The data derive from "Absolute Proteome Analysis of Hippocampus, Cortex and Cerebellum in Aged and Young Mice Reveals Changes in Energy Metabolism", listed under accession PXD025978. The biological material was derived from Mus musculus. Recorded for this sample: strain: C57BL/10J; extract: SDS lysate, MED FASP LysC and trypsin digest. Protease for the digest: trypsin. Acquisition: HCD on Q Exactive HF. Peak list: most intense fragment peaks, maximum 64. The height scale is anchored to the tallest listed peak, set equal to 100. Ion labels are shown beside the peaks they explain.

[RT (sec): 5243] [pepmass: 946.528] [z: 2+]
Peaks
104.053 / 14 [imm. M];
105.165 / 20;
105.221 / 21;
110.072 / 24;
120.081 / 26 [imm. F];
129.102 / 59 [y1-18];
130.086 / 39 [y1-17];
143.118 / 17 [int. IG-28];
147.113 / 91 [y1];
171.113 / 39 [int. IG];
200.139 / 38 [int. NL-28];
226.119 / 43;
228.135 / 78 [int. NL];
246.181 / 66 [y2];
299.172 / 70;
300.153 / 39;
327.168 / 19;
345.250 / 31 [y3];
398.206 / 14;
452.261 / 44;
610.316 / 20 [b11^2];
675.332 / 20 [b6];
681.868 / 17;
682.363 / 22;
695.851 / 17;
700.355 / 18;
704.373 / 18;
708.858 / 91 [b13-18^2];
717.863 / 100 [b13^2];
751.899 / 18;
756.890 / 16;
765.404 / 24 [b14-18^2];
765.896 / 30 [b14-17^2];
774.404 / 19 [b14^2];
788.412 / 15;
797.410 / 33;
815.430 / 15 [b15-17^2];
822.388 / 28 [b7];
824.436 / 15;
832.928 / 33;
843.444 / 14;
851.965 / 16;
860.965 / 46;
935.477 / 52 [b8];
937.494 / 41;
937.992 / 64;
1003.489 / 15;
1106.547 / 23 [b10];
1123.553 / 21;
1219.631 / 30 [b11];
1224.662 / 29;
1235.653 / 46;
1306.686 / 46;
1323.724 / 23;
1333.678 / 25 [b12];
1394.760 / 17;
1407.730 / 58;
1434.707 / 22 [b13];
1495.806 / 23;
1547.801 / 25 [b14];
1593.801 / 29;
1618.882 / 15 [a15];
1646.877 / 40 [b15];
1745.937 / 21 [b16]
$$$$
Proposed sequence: SMNSRVFIGNLNTLVVK
Est. probability: 0.99
Modified residues: none; Monoisotopic mass: 1891.0350 Da; Intensity explained: 52%; Bond coverage: 10 of 16; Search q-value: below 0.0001; Protein: Heterogeneous nuclear ribonucleoproteins C1/C2 (Hnrnpc, Q9Z204); Organism: Mus musculus; Neutral mass: 1891.041 Da; Order not fixed by the main ion series: S1-V6, G9-N10